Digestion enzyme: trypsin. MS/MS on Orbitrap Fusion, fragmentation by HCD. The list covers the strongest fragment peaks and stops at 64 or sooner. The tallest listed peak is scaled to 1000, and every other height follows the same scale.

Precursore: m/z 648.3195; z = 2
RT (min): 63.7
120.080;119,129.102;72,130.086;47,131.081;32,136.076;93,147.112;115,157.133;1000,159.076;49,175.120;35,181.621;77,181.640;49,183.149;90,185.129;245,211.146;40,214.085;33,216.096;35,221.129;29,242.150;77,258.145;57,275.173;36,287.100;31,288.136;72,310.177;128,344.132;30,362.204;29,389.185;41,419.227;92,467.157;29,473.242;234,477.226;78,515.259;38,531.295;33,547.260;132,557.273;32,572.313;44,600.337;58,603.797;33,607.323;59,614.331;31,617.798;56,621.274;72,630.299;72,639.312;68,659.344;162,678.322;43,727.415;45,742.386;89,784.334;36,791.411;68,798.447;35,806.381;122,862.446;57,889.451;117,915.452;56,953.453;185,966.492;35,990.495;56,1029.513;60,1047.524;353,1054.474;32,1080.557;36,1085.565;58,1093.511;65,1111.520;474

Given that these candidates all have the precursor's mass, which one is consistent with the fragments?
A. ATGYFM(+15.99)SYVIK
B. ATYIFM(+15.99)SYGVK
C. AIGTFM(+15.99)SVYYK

C; AIGTFM(+15.99)SVYYK. The b and y ion matches total 1 for A, 1 for B and 11 for C.

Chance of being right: 99%
Annotation: y1 (147.112) | y2 (310.177) | y3 (473.242) | y4 (572.313) | y5 (659.344) | y6 (806.381) | y7 (953.453) | y7(2+) (477.226) | y9 (1111.520) | b2 (185.129) | b3 (242.150) | y1-H2O (129.102) | y1-NH3 (130.086) | y7-CH4SO (889.451) | y8-CH4SO (990.495) | y9-CH4SO (1047.524) | y9-H2O (1093.511) | y9-H2O(2+) (547.260) | y10-H2O(2+) (603.797) | a2 (157.133) | prec-H2O(2+) (639.312) | int. GT-CO (131.081) | int. GT (159.076) | immonium F (120.080) | immonium Y (136.076)